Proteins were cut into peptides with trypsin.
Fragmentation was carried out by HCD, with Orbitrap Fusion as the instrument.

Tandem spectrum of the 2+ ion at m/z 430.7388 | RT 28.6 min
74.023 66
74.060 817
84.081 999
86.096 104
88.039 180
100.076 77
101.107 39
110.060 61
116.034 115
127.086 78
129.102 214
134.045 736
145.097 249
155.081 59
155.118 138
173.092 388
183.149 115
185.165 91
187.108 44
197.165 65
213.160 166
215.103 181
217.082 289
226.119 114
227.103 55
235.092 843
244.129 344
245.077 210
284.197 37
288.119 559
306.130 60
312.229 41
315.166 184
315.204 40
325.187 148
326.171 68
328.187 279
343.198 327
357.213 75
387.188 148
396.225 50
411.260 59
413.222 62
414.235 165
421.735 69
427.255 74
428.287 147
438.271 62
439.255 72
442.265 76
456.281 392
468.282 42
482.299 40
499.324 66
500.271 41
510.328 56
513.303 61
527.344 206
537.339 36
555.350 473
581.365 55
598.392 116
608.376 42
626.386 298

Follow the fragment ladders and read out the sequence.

Given a precursor m/z of 430.7388 and a charge of 2+, the neutral mass equals 859.463 Da.

From the C-terminus, the y series, with water plus one proton (19.018) as its origin:
y1 134.045: +115.027 = D
y2 235.092: +101.047 = T
y3 306.130: +71.038 = A
Gap from the last y ion to MH+: 554.34 = a stretch that the mass alone does not identify

We read the b series from the N-terminus, starting from a proton (1.007):
b2 244.129: +243.122 = possibly D + K, or R + S (order not shown)
b3 343.198: +99.069 = V
b4 456.281: +113.083 = L/I
b5 555.350: +99.069 = V
b6 626.386: +71.036 = A
MH+ - H2O - last b ion: 216.07 = possibly C + L/I, or D + T, or E + S (order not shown)

From these steps alone: [gap 243.122]VLVATD. L is written for L/I.

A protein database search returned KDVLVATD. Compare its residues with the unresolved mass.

KD weighs 243.122, for the gap of 243.122.
Its calculated mass is 859.465 Da, and the precursor gives 859.463.

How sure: 99%
Peak labels: 134.045 [y1]; 235.092 [y2]; 306.130 [y3]; 244.129 [b2]; 343.198 [b3]; 456.281 [b4]; 555.350 [b5]; 626.386 [b6]; 116.034 [y1-18]; 217.082 [y2-18]; 288.119 [y3-18]; 387.188 [y4-18]; 500.271 [y5-18]; 226.119 [b2-18]; 227.103 [b2-17]; 325.187 [b3-18]; 326.171 [b3-17]; 438.271 [b4-18]; 439.255 [b4-17]; 537.339 [b5-18]; 608.376 [b6-18]; 101.107 [a1]; 315.204 [a3]; 428.287 [a4]; 598.392 [a6]; 421.735 [parent-18^2]; 145.097 [internal AT-28]; 155.081 [internal AT-18]; 173.092 [internal AT]; 185.165 [internal VL-28]; 187.108 [internal DV-28]; 213.160 [internal VL]; 215.103 [internal DV]; 284.197 [internal LVA]; 312.229 [internal VLV]; 328.187 [internal DVL]; 427.255 [internal DVLV]; 74.060 [T immonium]; 84.081 [K-17 immonium]; 86.096 [L/I immonium]; 88.039 [D immonium]